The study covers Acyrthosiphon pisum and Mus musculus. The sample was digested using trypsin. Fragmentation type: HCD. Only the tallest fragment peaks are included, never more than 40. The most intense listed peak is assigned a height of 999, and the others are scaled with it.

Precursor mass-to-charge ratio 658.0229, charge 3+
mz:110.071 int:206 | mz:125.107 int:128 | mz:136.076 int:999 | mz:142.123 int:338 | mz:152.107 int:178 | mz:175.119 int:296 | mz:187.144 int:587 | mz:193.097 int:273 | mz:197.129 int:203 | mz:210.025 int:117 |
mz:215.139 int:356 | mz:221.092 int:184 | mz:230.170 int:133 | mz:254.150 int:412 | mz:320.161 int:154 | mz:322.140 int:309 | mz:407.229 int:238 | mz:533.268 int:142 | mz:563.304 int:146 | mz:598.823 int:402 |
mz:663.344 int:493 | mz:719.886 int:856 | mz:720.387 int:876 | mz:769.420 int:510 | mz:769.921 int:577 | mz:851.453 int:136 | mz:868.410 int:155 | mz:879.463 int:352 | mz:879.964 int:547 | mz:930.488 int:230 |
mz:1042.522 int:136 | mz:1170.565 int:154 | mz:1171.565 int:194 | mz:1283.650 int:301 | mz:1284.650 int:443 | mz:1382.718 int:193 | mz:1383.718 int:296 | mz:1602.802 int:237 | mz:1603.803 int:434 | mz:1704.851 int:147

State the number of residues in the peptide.
15 residues.

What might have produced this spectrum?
{"LTGYVLEAC[Carbamidomethyl]K[TMTpro]AGTER": 0.99}

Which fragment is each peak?
- 136.076: immonium Y
- 720.387: y(10)^2 13C
- 719.886: y(10)^2
- 187.144: a(2)
- 769.921: y(11)^2 13C
- 879.964: y(13)^2 13C
- 769.420: y(11)^2
- 663.344: y(9)^2
- 254.150: b(3)-18
- 598.823: y(8)^2
- 215.139: b(2)
- 879.463: y(13)^2
- 322.140: int(TGY)
- 175.119: y(1)
- 193.097: int(GY-28)
- 197.129: b(2)-18
- 221.092: int(GY)
- 320.161: int(GYV)
- 563.304: y(7)^2
- 533.268: y(5)